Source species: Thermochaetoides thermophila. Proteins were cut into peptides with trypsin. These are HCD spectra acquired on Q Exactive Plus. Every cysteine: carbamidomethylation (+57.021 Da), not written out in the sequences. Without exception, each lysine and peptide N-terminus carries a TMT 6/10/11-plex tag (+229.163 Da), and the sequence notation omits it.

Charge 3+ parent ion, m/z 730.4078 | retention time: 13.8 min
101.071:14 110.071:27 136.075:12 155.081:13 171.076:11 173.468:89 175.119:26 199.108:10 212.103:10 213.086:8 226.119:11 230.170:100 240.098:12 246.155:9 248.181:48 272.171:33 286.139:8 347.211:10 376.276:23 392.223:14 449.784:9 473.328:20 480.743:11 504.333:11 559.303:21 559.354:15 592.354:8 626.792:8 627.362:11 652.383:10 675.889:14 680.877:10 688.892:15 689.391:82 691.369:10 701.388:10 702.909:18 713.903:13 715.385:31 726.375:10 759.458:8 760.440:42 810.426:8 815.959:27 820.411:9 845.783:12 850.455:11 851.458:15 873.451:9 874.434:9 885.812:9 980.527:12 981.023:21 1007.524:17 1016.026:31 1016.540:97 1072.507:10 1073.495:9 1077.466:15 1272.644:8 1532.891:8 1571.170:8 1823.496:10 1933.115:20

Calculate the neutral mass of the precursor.
The expression (m/z − 1.00728) × 3 evaluates to 2188.202 Da.

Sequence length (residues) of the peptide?
It has 16 residues.

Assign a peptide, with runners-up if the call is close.
GGSGAPETGEKPASEK, firm, 99%

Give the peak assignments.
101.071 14 none
110.071 27 none
136.075 12 none
155.081 13 none
171.076 11 none
173.468 89 none
175.119 26 none
199.108 10 none
212.103 10 none
213.086 8 none
226.119 11 none
230.170 100 cleaved tag
240.098 12 none
246.155 9 none
248.181 48 none
272.171 33 none
286.139 8 none
347.211 10 none
376.276 23 y1
392.223 14 none
449.784 9 none
473.328 20 none
480.743 11 none
504.333 11 none
559.303 21 b5
559.354 15 y6++
592.354 8 y3
626.792 8 none
627.362 11 none
652.383 10 y8++
675.889 14 none
680.877 10 none
688.892 15 none
689.391 82 none
691.369 10 none
701.388 10 none
702.909 18 y9++
713.903 13 none
715.385 31 b11++
726.375 10 none
759.458 8 none
760.440 42 y5
810.426 8 none
815.959 27 y11++
820.411 9 none
845.783 12 none
850.455 11 none
851.458 15 none
873.451 9 none
874.434 9 none
885.812 9 none
980.527 12 none
981.023 21 none
1007.524 17 none
1016.026 31 none
1016.540 97 none
1072.507 10 b10
1073.495 9 none
1077.466 15 none
1272.644 8 none
1532.891 8 none
1571.170 8 none
1823.496 10 none
1933.115 20 none

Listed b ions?
b5, b10 and b11.